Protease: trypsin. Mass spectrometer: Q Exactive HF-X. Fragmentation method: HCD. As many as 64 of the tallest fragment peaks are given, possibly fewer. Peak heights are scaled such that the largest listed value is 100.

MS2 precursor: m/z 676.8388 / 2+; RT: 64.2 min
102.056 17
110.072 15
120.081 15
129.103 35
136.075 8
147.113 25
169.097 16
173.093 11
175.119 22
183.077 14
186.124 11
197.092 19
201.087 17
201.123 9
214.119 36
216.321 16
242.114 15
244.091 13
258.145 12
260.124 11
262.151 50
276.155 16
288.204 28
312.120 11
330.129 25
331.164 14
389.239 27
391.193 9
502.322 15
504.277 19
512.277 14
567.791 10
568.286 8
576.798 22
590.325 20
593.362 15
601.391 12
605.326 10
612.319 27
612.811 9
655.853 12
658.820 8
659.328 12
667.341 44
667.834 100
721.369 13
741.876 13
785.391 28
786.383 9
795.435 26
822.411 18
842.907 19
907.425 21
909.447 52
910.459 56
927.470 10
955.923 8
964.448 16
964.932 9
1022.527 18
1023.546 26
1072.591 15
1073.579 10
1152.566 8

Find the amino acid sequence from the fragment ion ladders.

The precursor appears at m/z 676.8388 with charge 2+; its neutral mass is 1351.663 Da.

y series, read from the C-terminus, beginning at water plus a proton (19.018):
y1 175.119: +156.101 = R
y2 262.151: +87.032 = S
y3 391.193: +129.042 = E
y4 504.277: +113.084 = L/I
y5 667.341: +163.064 = Y
y6 795.435: +128.094 = K
y7 910.459: +115.024 = D
y8 1023.546: +113.087 = L/I
Delta (MH+ - last y): 329.12 = a gap (residues unknown)

Beginning at a proton (1.007), read the b ions from the N-terminus:
b2 201.087: +200.080 = maybe A + E; order not shown
b3 330.129: +129.042 = E

Combined: [gap 200.080]ELDKYLESR. These steps give only the mass of each gap. Each L may be isoleucine.

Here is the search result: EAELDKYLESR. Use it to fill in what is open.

The gap of 200.080 is EA, calculated 200.080.
Total: 1351.662 Da calculated, 1351.663 Da from the precursor.

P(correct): 0.99
Matched peaks:
  175.119 y1+
  262.151 y2+
  391.193 y3+
  504.277 y4+
  667.341 y5+
  795.435 y6+
  910.459 y7+
  1023.546 y8+
  512.277 y8++
  576.798 y9++
  612.319 y10++
  201.087 b2+
  330.129 b3+
  567.791 y9-H2O++
  568.286 y9-NH3++
  183.077 b2-H2O+
  312.120 b3-H2O+
  102.056 a1+
  173.093 a2+
  667.834 precursor-H2O++
  136.075 Y immonium
Likely co-fragmented peptide: VNEDSGDTHGEDAVVILEK, 3+, precursor 676.32. Ions: y1+ 147.113, b2+ 214.119, y2+ 276.155, y3+ 389.239, y4+ 502.322, y5+ 601.391, y10+ 1072.591